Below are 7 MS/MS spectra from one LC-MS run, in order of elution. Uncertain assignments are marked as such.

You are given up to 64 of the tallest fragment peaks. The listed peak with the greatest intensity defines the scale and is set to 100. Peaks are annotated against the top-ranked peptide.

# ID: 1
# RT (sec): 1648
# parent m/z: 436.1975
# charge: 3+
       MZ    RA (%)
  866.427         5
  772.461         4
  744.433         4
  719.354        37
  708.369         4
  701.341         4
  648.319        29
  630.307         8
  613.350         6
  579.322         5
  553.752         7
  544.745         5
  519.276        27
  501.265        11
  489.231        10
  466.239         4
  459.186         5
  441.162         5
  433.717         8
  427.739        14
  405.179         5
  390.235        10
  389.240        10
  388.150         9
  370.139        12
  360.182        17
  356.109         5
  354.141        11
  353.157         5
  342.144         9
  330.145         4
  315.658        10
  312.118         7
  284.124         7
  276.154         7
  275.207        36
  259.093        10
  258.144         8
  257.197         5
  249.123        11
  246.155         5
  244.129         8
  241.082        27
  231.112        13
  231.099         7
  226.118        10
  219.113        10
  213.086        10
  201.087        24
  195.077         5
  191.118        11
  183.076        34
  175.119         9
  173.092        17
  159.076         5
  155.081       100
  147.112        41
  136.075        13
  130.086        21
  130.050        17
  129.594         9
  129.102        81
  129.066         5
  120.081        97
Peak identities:
ion	m/z
imm(F)	120.081
y1-H2O	129.102
y2-NH3++	129.594
y1-NH3	130.086
y1	147.112
a2	173.092
b2-H2O	183.076
internal FA-CO	191.118
b2	201.087
internal EE[Dehydrated]-CO	213.086
internal FA	219.113
internal EE-CO	231.099
internal EE[Dehydrated]	241.082
internal DK	244.129
y2-H2O	257.197
internal EE	259.093
y2	275.207
b3-H2O	312.118
y5-H2O++	315.658
internal E[Dehydrated]FA	330.145
y6++	360.182
internal EE[Dehydrated]F-H2O	370.139
internal EE[Dehydrated]F	388.150
y3	390.235
y7++	433.717
b4	441.162
internal AEE[Dehydrated]F	459.186
y8++	489.231
y4-H2O	501.265
y4	519.276
y9-H2O++	544.745
y9++	553.752
y5-H2O	630.307
y5	648.319
y6-H2O	701.341
y6	719.354
y7	866.427
Candidate peptides:
- EAEE[Dehydrated]FAEEDKK, 0.85
- EAE[Dehydrated]EFAEEDKK, 0.05
Theoretical neutral mass: 1305.5725 Da
Mass error: -1.4 ppm

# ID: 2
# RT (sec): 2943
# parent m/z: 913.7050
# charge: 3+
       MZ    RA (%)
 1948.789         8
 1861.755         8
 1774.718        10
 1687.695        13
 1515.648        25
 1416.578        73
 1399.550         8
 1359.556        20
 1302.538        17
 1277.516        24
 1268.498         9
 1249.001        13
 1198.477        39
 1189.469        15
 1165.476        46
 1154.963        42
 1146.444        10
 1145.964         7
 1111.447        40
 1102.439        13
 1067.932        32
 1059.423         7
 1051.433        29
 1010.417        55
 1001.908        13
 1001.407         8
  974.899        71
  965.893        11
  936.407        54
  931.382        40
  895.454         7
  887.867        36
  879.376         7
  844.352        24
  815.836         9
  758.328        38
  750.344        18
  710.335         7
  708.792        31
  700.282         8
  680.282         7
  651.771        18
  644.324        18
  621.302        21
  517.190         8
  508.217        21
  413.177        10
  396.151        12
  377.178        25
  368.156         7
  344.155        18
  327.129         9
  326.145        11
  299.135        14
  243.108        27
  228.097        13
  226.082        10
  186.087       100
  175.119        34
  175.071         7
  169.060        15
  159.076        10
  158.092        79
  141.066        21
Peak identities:
ion	m/z
internal GT-H2O	141.066
a2	158.092
internal GT	159.076
b2-NH3	169.060
internal SS	175.071
y1	175.119
b2	186.087
b3-NH3	226.082
b3	243.108
b4-H2O	326.145
b4-NH3	327.129
b4	344.155
y3	377.178
b5-H2O	413.177
y4	508.217
y5	621.302
y11++	651.771
y12++	680.282
y13-NH3++	700.282
y13++	708.792
y6	750.344
y14++	758.328
y15++	815.836
y16++	844.352
y17++	887.867
y18++	931.382
y8	936.407
y19-H2O++	965.893
y19++	974.899
y20-H2O++	1001.407
y20-NH3++	1001.908
y20++	1010.417
y9	1051.433
y21-NH3++	1059.423
y21++	1067.932
y22-H2O++	1102.439
y22++	1111.447
y23-H2O++	1145.964
y23-NH3++	1146.444
y23++	1154.963
y10	1165.476
y24-H2O++	1189.469
y24++	1198.477
y25++	1249.001
y26-H2O++	1268.498
y26++	1277.516
y11	1302.538
y12	1359.556
y13-NH3	1399.550
y13	1416.578
y14	1515.648
y16	1687.695
y17	1774.718
y18	1861.755
y19	1948.789
Candidate peptides:
- NAGTSSSDASSSGDVGGHNDGEELMSDR, 0.99
Theoretical neutral mass: 2738.0958 Da
Mass error: -1.0 ppm
Peptide ends: one end was not made by the enzyme

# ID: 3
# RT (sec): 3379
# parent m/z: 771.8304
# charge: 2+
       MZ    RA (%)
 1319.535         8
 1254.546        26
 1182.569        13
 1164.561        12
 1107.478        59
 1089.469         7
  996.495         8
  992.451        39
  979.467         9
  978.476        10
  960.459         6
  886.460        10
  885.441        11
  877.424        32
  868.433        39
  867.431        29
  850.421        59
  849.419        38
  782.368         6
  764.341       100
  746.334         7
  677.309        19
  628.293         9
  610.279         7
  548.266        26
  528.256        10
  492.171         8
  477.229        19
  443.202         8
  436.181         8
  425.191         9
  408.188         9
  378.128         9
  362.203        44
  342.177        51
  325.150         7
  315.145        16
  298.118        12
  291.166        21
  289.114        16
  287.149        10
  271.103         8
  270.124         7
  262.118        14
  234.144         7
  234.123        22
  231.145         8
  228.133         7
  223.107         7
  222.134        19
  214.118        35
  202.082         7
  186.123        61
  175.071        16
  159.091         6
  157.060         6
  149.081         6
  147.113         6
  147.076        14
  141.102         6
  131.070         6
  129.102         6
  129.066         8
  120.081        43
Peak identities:
ion	m/z
imm(F)	120.081
internal AG	129.066
y1-H2O	129.102
a2	147.076
y1	147.113
b2-H2O	157.060
b2	175.071
internal SN	202.082
internal NF-CO	234.123
y2	234.144
internal NF	262.118
b3-H2O	271.103
b3	289.114
y3	291.166
y4	362.203
internal FDD	378.128
a4	408.188
b4	436.181
y5	477.229
internal NFDD	492.171
y6	548.266
y7	677.309
y8-H2O	746.334
y8	764.341
y9	877.424
y10	992.451
y11-H2O	1089.469
y11	1107.478
y12	1254.546
Candidate peptides:
- SSNFDDISEADAGSK, 0.99
Theoretical neutral mass: 1541.6482 Da
Mass error: -1.2 ppm
Peptide ends: one end was not made by the enzyme

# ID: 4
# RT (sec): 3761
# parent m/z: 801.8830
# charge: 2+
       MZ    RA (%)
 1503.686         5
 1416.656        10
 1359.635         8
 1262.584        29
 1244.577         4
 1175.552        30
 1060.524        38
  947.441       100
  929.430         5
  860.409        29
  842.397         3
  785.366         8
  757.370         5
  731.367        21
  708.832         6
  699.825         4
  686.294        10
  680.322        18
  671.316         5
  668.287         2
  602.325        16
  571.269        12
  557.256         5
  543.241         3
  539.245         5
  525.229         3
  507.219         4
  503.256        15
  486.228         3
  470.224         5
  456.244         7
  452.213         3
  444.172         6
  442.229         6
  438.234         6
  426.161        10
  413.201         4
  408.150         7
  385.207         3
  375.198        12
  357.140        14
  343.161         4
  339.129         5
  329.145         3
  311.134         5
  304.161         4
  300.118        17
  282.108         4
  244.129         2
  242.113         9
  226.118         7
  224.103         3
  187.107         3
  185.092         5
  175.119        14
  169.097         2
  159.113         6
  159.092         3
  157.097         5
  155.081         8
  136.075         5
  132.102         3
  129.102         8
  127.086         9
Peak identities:
ion	m/z
internal GP-CO	127.086
internal GP	155.081
internal PS-CO	157.097
a2	159.113
b2-H2O	169.097
y1	175.119
internal PS	185.092
b2	187.107
internal SGP-H2O	224.103
b3-H2O	226.118
internal SGP	242.113
b3	244.129
internal PSD-H2O	282.108
internal PSD	300.118
y2	304.161
internal QAE-H2O	311.134
internal QAE	329.145
internal GPSD	357.140
y3	375.198
internal PSDL	413.201
y4-NH3	486.228
y4	503.256
b6-H2O	525.229
b6	543.241
y5	602.325
y12-H2O++	671.316
y12++	680.322
y13-H2O++	699.825
y13++	708.832
y6	731.367
y7-H2O	842.397
y7	860.409
y8-H2O	929.430
y8	947.441
y9	1060.524
y10	1175.552
y11-H2O	1244.577
y11	1262.584
y12	1359.635
y13	1416.656
y14	1503.686
Candidate peptides:
- VSGPSDLSEEVQAER, 0.99
Theoretical neutral mass: 1601.7533 Da
Mass error: -1.2 ppm
Peptide ends: one end was not made by the enzyme

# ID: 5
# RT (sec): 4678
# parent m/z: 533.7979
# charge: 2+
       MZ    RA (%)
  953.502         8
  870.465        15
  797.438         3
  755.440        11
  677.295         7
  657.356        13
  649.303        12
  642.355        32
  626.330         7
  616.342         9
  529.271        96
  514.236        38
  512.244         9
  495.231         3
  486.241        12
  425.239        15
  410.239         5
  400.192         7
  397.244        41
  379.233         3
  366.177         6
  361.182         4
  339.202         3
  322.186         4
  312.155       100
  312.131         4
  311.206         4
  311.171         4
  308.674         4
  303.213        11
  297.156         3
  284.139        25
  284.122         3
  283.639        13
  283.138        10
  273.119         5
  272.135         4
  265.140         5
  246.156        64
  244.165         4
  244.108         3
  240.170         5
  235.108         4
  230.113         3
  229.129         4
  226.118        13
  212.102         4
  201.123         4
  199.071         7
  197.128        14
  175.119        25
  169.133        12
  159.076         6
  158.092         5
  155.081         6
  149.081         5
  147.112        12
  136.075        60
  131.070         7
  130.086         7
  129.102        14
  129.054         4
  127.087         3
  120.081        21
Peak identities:
ion	m/z
y1-NH3	158.092
a2	169.133
y1	175.119
b2	197.128
y2-NH3	229.129
y2	246.156
y5++	265.140
internal PAD	284.122
b3	312.155
y3	361.182
a4	397.244
b4	425.239
y5-NH3	512.244
y5	529.271
y6	642.355
y7	755.440
y8	870.465
Candidate peptides:
- [Delta:H(2)C(2)]-LGDIIPADAR, 0.75

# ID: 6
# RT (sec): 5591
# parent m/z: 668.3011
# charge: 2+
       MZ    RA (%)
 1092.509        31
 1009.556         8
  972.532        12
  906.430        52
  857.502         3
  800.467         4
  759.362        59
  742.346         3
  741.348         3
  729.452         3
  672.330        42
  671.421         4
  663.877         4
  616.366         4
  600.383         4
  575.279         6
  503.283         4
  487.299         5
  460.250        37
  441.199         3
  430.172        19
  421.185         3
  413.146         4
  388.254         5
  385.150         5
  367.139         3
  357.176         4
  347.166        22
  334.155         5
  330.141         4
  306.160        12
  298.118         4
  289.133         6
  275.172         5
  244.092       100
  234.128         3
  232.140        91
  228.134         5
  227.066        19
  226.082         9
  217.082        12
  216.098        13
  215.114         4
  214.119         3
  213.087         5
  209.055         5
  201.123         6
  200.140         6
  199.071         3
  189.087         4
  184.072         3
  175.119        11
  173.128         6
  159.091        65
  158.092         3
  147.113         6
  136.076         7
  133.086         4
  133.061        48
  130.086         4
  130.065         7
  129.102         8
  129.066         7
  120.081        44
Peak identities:
ion	m/z
imm(F)	120.081
y1-NH3	158.092
imm(W)	159.091
y1	175.119
internal PD	213.087
y2-NH3	215.114
a2	216.098
b2-H2O	226.082
b2-NH3	227.066
y2	232.140
b2	244.092
internal WF-CO	306.160
y3-NH3	330.141
internal WF	334.155
y3	347.166
b3-NH3	413.146
internal WFS	421.185
b3	430.172
internal PDIN[Deamidated]	441.199
y4	460.250
y5	575.279
y6	672.330
y7-H2O	741.348
y7	759.362
y8	906.430
y9	1092.509
Candidate peptides:
- DQWFSPDIN[Deamidated]GR, 0.99
Theoretical neutral mass: 1334.5891 Da
Mass error: -1.1 ppm

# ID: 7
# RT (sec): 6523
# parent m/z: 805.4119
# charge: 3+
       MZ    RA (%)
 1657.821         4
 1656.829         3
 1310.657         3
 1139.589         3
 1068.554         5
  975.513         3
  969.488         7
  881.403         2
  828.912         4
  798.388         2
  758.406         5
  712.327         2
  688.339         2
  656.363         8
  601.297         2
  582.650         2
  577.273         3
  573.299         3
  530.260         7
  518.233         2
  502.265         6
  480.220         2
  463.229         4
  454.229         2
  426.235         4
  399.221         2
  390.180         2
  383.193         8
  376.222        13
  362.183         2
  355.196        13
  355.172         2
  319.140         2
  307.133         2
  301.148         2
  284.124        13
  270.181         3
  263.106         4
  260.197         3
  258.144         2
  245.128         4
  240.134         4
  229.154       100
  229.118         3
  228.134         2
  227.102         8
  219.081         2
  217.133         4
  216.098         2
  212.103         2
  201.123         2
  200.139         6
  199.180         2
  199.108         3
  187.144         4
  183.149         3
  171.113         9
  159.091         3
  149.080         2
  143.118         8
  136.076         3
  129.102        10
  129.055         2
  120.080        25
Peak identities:
ion	m/z
imm(F)	120.080
a2	143.118
b2	171.113
internal EP-CO	199.108
internal VE-CO	201.123
internal FP-CO	217.133
internal EP	227.102
internal VAG	228.134
internal VE	229.118
y2	229.154
internal EK-H2O	240.134
internal FP	245.128
internal EK	258.144
b3	270.181
internal PEG	284.124
internal GGGF	319.140
internal KEP	355.196
y3	376.222
internal PEGV	383.193
internal GGFQ	390.180
b4	399.221
internal PEGVF	530.260
b6	656.363
y7	758.406
b17++	828.912
b9	969.488
b10	1068.554
b11	1139.589
b14	1310.657
b17	1656.829
b17 isotope	1657.821
Candidate peptides:
- AVVEKEPSEVAGGGFQAPEGVFPL, 0.90
Theoretical neutral mass: 2413.2165 Da
Mass error: -1.1 ppm
Peptide ends: one end was not made by the enzyme

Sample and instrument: Taxonomy: Marchantia polymorpha. The peptides come from proteins digested with trypsin. Acquisition details: instrument Orbitrap Exploris 480, fragmentation HCD.